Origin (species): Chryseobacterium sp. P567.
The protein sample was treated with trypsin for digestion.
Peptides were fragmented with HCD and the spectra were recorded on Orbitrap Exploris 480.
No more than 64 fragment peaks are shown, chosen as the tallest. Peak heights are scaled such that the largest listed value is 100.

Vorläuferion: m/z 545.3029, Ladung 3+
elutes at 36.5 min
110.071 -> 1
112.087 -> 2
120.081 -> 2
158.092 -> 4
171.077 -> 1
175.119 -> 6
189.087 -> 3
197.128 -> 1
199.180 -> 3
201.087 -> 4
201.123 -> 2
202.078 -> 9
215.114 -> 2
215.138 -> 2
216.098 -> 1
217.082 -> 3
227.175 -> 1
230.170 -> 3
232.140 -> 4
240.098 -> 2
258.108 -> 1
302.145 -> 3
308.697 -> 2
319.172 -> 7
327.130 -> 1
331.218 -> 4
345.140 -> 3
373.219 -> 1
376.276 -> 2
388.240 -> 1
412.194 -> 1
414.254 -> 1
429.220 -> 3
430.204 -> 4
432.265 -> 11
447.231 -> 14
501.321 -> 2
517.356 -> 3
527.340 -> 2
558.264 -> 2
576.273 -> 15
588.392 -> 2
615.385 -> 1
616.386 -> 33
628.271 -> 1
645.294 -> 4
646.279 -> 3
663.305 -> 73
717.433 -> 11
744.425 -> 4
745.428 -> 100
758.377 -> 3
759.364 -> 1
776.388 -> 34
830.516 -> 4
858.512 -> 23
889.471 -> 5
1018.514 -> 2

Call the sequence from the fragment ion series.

The precursor at m/z 545.3029, charge 3+, has a neutral mass of 1632.887 Da.

y-ion ladder, read starting at the C-terminus, from H2O plus a proton (19.018):
y1 175.119: +156.101 = R
y2 232.140: +57.021 = G
y3 319.172: +87.032 = S
y4 447.231: +128.059 = Q
y5 576.273: +129.042 = E
y6 663.305: +87.032 = S
y7 776.388: +113.083 = L/I
y8 889.471: +113.083 = L/I
y9 1018.514: +129.043 = E
Beyond the last y ion, up to the whole peptide (MH+): 615.38 = a gap of unknown composition

b series read N-terminus first; origin at a proton (1.007):
b1 331.218: +330.211 = T with the terminal +229.16
b2 432.265: +101.047 = T
b4 616.386: +184.121 = a gap that may be A + L/I (this step gives no order)
b5 745.428: +129.042 = E
b6 858.512: +113.084 = L/I

So far the sequence reads [+229.1629]-TT{184.121}ELLSEQSGR, with masses in place of the unread parts. Leu and Ile weigh the same, so both are written L.

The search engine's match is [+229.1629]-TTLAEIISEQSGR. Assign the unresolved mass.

LA weighs 184.121, for the gap of 184.121.
Calculated mass 1632.889 Da; observed 1632.887 Da.

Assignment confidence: high
Peak identities: 112.087 (immonium R-NH3) | 158.092 (y(1)-NH3) | 175.119 (y(1)) | 189.087 (internal-SE-CO) | 197.128 (internal-TL-H2O) | 199.180 (internal-II-CO) | 201.087 (internal-AE) | 201.123 (internal-IS) | 215.114 (y(2)-NH3) | 215.138 (internal-TL) | 216.098 (internal-QS) | 217.082 (internal-SE) | 227.175 (internal-II) | 230.170 (cleaved tag) | 232.140 (y(2)) | 240.098 (internal-EQ-H2O) | 258.108 (internal-EQ) | 302.145 (y(3)-NH3) | 319.172 (y(3)) | 327.130 (internal-SEQ-H2O) | 331.218 (b(1)) | 345.140 (internal-SEQ) | 414.254 (b(2)-H2O) | 429.220 (y(4)-H2O) | 430.204 (y(4)-NH3) | 432.265 (b(2)) | 447.231 (y(4)) | 517.356 (a(3)) | 527.340 (b(3)-H2O) | 558.264 (y(5)-H2O) | 576.273 (y(5)) | 588.392 (a(4)) | 616.386 (b(4)) | 645.294 (y(6)-H2O) | 646.279 (y(6)-NH3) | 663.305 (y(6)) | 717.433 (a(5)) | 745.428 (b(5)) | 758.377 (y(7)-H2O) | 759.364 (y(7)-NH3) | 776.388 (y(7)) | 830.516 (a(6)) | 858.512 (b(6)) | 889.471 (y(8)) | 1018.514 (y(9))